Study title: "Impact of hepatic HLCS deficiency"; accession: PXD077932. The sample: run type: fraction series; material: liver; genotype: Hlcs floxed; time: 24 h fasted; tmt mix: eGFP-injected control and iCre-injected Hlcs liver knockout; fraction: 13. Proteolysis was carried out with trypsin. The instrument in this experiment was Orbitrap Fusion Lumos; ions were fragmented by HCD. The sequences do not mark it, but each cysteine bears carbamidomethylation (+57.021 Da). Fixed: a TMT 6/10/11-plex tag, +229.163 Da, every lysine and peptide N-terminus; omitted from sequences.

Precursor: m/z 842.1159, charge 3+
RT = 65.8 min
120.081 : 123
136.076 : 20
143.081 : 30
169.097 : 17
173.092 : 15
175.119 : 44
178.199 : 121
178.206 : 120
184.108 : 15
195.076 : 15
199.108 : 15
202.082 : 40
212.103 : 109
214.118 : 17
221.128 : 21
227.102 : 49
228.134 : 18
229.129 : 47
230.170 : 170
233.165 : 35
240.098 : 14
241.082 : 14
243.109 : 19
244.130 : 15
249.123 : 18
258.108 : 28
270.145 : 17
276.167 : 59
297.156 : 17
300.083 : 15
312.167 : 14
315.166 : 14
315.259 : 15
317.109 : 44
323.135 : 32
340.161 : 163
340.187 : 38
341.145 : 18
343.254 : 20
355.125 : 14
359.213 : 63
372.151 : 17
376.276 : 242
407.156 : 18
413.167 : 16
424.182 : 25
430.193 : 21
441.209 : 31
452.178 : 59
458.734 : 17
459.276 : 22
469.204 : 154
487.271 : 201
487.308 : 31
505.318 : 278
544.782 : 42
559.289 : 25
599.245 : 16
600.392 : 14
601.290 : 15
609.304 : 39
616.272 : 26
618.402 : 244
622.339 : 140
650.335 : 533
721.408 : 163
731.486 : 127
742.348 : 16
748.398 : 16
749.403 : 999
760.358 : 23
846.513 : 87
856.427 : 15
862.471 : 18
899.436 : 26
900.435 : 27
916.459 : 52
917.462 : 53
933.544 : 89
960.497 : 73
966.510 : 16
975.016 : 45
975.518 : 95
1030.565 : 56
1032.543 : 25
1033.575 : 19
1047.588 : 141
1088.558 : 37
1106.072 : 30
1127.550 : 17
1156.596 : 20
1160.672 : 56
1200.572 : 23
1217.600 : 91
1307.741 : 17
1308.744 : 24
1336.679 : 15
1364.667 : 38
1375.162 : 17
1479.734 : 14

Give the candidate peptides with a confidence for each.
EQYVPNQEFINSDLLEK
Reliability: 99%
Competing matches: none found

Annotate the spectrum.
| m/z | ion |
|---|---|
| 376.28 | y1+ |
| 505.32 | y2+ |
| 618.40 | y3+ |
| 731.49 | y4+ |
| 846.51 | y5+ |
| 933.54 | y6+ |
| 1047.59 | y7+ |
| 1160.67 | y8+ |
| 1307.74 | y9+ |
| 359.21 | b1+ |
| 487.27 | b2+ |
| 650.34 | b3+ |
| 749.40 | b4+ |
| 960.50 | b6+ |
| 1088.56 | b7+ |
| 1217.60 | b8+ |
| 1364.67 | b9+ |
| 487.31 | y2-H2O+ |
| 600.39 | y3-H2O+ |
| 1030.57 | y7-NH3+ |
| 1200.57 | b8-NH3+ |
| 459.28 | a2+ |
| 622.34 | a3+ |
| 721.41 | a4+ |
| 1336.68 | a9+ |
| 184.11 | PN-CO internal |
| 202.08 | NS internal |
| 212.10 | PN internal |
| 228.13 | IN internal |
| 240.10 | QE-H2O internal |
| 243.11 | NQ internal |
| 258.11 | QE internal |
| 297.16 | INS-H2O internal |
| 315.17 | INS internal |
| 317.11 | NSD internal |
| 340.16 | PNQ internal |
| 372.15 | NQE internal |
| 430.19 | INSD internal |
| 469.20 | PNQE internal |
| 616.27 | PNQEF internal |
| 120.08 | F immonium |
| 136.08 | Y immonium |
| 230.17 | cleaved tag |
| 1308.74 | y9+ isotope |

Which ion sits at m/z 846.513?
Peak at m/z 846.513, assigned y5+: the last 5 residues (DLLEK), charge 1+.

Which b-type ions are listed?
b1, b2, b3, b4, b6, b7, b8 and b9.

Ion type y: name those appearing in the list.
y1, y2, y3, y4, y5, y6, y7, y8 and y9.

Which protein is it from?
Arylamine N-acetyltransferase 2 (Nat2, P50295), residues 167 to 183.